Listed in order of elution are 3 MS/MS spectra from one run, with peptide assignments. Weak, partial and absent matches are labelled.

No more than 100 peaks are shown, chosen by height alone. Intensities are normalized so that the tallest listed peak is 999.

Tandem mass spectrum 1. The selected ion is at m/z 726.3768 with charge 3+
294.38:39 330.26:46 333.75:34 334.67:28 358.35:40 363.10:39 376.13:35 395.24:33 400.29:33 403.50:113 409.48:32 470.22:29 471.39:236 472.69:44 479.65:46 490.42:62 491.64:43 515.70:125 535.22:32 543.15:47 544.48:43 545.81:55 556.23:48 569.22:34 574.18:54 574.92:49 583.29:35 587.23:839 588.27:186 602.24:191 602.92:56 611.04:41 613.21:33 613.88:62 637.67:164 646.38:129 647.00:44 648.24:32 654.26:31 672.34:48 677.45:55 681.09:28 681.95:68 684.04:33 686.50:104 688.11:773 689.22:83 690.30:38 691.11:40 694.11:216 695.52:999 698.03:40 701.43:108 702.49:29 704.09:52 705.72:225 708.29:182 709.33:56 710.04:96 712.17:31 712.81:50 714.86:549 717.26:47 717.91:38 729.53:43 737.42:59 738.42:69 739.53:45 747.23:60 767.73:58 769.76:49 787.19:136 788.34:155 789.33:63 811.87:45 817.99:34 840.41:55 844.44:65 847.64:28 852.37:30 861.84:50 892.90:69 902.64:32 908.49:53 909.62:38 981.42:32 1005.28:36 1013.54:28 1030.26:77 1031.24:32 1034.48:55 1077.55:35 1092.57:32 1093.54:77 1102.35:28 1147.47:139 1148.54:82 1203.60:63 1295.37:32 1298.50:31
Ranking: no confident match

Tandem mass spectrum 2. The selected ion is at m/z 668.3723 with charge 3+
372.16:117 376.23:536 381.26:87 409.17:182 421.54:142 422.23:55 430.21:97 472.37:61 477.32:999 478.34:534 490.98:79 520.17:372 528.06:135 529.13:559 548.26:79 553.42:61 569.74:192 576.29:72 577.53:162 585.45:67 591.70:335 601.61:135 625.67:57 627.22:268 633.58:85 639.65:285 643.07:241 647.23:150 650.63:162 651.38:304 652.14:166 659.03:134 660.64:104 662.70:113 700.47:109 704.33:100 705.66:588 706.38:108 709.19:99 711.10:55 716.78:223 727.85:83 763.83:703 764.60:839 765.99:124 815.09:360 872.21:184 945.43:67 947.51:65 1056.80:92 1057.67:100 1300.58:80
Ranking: {"[+229.1629]-EVEIDQLNEQVTK[+229.1629]": "very likely"}
Peak labels: y1 = 376.23, y2 = 477.32, y3 = 576.29, y4 = 704.33, y6 = 947.51, y10^2 = 709.19, b6^2 = 472.37, b7^2 = 529.13, b9^2 = 650.63, b11^2 = 763.83, b10-H2O^2 = 705.66, a2 = 430.21, precursor-H2O^3 = 662.70

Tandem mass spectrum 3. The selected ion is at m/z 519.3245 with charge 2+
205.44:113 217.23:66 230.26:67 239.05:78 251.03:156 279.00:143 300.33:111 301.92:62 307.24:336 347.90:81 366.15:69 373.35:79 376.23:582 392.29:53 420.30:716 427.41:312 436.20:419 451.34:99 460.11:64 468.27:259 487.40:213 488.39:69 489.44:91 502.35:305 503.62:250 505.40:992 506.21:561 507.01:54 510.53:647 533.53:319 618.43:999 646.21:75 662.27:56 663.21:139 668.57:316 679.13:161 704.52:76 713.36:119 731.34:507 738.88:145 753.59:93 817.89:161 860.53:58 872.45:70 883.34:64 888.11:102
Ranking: not identified

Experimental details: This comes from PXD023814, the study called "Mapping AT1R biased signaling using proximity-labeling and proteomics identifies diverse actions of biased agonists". This one is from Homo sapiens. Conditions of this sample: material: cells (streptavidin-enriched proximity-labeled proteins); genotype: doxycycline-inducible AT1R-APEX overexpression; extract: biotin-streptavidin enrichment; method: TMT multiplexed labeling, Orbitrap. Digestion: trypsin. Ions fragmented via CID. Fragment m/z values are accurate only to about 0.5.